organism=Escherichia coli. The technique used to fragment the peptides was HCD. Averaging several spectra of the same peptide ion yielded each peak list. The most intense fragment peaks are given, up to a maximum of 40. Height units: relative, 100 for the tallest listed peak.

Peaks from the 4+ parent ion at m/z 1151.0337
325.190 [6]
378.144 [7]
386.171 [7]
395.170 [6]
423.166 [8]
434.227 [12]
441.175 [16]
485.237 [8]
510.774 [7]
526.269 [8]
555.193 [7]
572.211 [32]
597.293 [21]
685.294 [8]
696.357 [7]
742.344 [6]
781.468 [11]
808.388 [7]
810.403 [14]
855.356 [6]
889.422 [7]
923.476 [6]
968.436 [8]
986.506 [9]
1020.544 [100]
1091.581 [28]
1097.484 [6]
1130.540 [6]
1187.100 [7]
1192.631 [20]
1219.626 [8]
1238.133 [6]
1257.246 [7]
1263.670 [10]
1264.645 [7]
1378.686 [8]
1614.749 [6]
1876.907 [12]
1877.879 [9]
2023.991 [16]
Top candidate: AAN[Deamidated]EVGAWVIHYSTDYVFPGN[Deamidated]GDMPWLETDATAPLNVYGETK, very likely
PTMs: deamidation on N3 and deamidation on N21 | Elemental formula: C209H298N48O68S | Theoretical neutral mass: 4600.1057 Da | Matched intensity: 55% | From protein: dTDP-4-dehydrorhamnose reductase (rfbD, P37760) | Residues: 91-132 | Species: Escherichia coli
Assigned peaks:
434.227  y4
597.293  y5
696.357  y6
810.403  y7
923.476  y8
1020.544  y9
510.774  y9^2
1091.581  y10
1192.631  y11
1263.670  y12
1378.686  y13
808.388  b15^2
1877.879  b17
742.344  b14-NH3^2
325.190  int(PLN)
526.269  int(PWLE)